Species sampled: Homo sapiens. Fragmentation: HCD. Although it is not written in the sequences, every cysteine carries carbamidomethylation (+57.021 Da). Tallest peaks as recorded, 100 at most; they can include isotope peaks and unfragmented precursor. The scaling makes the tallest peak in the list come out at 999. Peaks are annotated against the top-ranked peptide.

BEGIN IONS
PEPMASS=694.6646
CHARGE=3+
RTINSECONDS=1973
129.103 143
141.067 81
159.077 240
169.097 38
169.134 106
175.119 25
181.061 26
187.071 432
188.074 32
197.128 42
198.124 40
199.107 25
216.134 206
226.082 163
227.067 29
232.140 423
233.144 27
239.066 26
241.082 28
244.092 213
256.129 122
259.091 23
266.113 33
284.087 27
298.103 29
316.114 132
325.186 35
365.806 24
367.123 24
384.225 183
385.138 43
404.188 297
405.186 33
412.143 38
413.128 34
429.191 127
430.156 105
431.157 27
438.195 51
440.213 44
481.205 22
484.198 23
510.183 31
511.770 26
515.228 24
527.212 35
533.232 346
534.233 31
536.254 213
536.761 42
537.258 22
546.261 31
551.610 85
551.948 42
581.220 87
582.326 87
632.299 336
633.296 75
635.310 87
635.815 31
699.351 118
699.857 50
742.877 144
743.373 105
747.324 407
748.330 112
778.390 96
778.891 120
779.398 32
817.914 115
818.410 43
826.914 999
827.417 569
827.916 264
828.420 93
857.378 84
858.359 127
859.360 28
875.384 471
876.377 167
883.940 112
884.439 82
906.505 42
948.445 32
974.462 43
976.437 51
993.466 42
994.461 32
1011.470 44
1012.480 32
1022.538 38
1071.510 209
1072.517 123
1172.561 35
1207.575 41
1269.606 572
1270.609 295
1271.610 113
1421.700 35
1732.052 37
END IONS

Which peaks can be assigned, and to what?
mz,ion
175.119,y1+
232.140,y2+
404.188,y4+
533.232,y5+
632.299,y6+
747.324,y7+
875.384,y8+
438.195,y8++
974.462,y9+
1071.510,y10+
536.254,y10++
1172.561,y11+
1269.606,y12+
635.310,y12++
699.351,y13++
742.877,y14++
778.390,y15++
826.914,y16++
883.940,y17++
948.445,y18++
187.071,b2+
316.114,b3+
430.156,b4+
527.212,b5+
1011.470,b10+
1207.575,b12+
515.228,y5-H2O+
857.378,y8-H2O+
858.359,y8-NH3+
429.191,y8-H2O++
817.914,y16-H2O++
298.103,b3-H2O+
412.143,b4-H2O+
413.128,b4-NH3+
510.183,b5-NH3+
581.220,b6-NH3+
993.466,b10-H2O+
546.261,b11-NH3++
159.077,a2+
169.097,int. PA
169.134,int. PV-CO
197.128,int. PV
198.124,int. SK-H2O
199.107,int. PT
216.134,int. SK
226.082,int. EN-H2O
241.082,int. EE-H2O
244.092,int. EN
256.129,int. PAS
259.091,int. EE
325.186,int. PVQ
384.225,int. PASK
440.213,int. PVQD
582.326,int. PASKPT
188.074,b2+ isotope
233.144,y2+ isotope
431.157,b4+ isotope
534.233,y5+ isotope
635.815,y12++ isotope
699.857,y13++ isotope
743.373,y14++ isotope
748.330,y7+ isotope
778.891,y15++ isotope
779.398,y15++ 2nd isotope
818.410,y16-H2O++ isotope
827.417,y16++ isotope
827.916,y16++ 2nd isotope
828.420,y16++ 3rd isotope
859.360,y8-NH3+ isotope
884.439,y17++ isotope
994.461,b10-H2O+ isotope
1012.480,b10+ isotope
1072.517,y10+ isotope
1270.609,y12+ isotope
1271.610,y12+ 2nd isotope

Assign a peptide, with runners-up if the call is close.
GEENPASKPTPVQDVQ[+0.9840]GDGR
ID confidence: 99%

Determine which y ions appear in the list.
y1, y2, y4, y5, y6, y7, y8, y9, y10, y11, y12, y13, y14, y15, y16, y17 and y18.

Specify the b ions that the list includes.
b2, b3, b4, b5, b10 and b12.

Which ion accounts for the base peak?
You are looking at y16++ at m/z 826.914, which corresponds to the last 16 residues (PASKPTPVQDVQGDGR), charge 2+.

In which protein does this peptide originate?
Platelet-activating factor acetylhydrolase IB subunit alpha1 (PAFAH1B3, Q15102), residues 3 to 22.